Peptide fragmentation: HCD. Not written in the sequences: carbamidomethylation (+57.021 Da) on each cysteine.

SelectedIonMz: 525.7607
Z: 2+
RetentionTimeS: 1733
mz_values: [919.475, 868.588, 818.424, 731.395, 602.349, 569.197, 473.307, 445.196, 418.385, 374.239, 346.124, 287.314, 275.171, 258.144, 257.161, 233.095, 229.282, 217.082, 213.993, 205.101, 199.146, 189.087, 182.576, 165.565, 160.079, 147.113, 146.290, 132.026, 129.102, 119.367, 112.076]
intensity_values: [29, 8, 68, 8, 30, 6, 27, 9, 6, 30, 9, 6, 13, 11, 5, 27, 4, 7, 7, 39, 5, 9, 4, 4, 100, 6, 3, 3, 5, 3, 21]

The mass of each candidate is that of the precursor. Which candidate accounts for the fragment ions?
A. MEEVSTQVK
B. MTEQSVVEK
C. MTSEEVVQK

Selected: C, MTSEEVVQK.

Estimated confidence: high
Fragment annotation:
147.11 → y1
275.17 → y2
374.24 → y3
473.31 → y4
602.35 → y5
731.40 → y6
818.42 → y7
919.48 → y8
233.10 → b2
129.10 → y1-H2O
257.16 → y2-H2O
258.14 → y2-NH3
205.10 → a2
189.09 → int. TS
199.15 → int. VV
217.08 → int. SE
346.12 → int. SEE